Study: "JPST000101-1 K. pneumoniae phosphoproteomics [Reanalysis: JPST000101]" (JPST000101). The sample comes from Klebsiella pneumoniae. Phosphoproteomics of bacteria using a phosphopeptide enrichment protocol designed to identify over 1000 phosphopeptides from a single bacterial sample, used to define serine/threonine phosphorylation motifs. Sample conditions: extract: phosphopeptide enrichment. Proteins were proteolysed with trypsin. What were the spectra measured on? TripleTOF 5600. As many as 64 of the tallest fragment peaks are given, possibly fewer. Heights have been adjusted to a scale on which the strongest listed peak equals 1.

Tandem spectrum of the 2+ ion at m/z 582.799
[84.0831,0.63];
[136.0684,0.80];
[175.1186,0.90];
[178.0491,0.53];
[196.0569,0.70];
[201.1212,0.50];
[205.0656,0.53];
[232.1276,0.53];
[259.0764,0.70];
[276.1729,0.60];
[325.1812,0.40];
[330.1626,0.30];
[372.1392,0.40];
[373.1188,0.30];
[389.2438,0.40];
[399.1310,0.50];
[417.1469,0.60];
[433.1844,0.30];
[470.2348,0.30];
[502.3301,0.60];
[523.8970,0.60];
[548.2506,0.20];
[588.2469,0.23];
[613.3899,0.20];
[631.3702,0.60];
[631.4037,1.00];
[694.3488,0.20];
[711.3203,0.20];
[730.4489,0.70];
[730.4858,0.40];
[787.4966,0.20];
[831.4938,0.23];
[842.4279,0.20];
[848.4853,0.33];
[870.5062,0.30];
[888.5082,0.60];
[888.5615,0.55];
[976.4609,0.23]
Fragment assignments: y1 at 175.12, y3 at 389.24, y4 at 502.33, y5 at 631.37, y6 at 730.45, y7 at 831.49, y8 at 888.51, y8-H2O at 870.51, b2-H2O at 259.08, b4-H2O at 417.15, internal TVE at 330.16
Plausible peptides:
  EM(+15.99)GTVELLTR (very strong, 99%)
PTMs: oxidation on M2; Calculated monoisotopic mass: 1163.5856 Da; Intensity explained: 34%; Measured neutral mass: 1163.583 Da